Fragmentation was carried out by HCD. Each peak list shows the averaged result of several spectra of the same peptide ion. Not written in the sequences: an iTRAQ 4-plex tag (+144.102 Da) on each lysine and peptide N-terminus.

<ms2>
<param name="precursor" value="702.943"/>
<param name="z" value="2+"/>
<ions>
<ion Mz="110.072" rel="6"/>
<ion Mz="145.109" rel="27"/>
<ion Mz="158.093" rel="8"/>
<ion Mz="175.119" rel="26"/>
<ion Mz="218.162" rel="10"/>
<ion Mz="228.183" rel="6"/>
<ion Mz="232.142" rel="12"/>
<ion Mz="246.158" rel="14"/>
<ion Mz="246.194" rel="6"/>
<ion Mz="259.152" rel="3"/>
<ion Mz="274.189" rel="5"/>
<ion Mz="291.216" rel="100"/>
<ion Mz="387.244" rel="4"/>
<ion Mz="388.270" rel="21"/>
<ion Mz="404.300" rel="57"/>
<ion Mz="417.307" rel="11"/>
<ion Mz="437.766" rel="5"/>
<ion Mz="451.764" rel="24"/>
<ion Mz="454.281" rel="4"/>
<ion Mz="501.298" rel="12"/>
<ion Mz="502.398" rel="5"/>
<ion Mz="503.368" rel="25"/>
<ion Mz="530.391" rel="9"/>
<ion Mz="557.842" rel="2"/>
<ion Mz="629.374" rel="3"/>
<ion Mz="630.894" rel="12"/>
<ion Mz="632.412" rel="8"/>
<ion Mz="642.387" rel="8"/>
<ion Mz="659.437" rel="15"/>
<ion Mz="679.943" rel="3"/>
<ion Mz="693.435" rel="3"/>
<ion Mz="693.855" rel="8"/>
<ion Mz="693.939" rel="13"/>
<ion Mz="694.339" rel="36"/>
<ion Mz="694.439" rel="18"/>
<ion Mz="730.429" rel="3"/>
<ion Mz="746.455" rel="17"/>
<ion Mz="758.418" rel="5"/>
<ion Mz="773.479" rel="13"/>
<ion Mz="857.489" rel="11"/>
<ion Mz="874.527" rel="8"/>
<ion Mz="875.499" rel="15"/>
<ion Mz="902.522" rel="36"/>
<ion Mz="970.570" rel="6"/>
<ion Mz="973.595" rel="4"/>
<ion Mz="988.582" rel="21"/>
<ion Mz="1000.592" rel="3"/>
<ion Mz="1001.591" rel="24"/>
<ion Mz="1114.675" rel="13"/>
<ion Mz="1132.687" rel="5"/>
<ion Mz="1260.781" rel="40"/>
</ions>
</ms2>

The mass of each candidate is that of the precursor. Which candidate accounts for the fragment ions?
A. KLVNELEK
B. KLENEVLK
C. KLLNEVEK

The answer is B, KLENEVLK. Matching b and y ions: 7 for A, 18 for B and 7 for C.

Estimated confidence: 0.99
What each peak is: 145.109 (intact tag), 274.189 (y1-NH3), 291.216 (y1), 387.244 (b4²⁺), 404.300 (y2), 417.307 (b1), 451.764 (b5²⁺), 501.298 (b6²⁺), 502.398 (a2), 503.368 (y3), 530.391 (b2), 557.842 (b7²⁺), 632.412 (y4), 659.437 (b3), 693.939 (prec-H2O²⁺), 694.439 (prec-NH3²⁺), 746.455 (y5), 773.479 (b4), 857.489 (y6-H2O), 874.527 (a5), 875.499 (y6), 902.522 (b5), 970.570 (y7-H2O), 973.595 (a6), 988.582 (y7), 1001.591 (b6), 1114.675 (b7)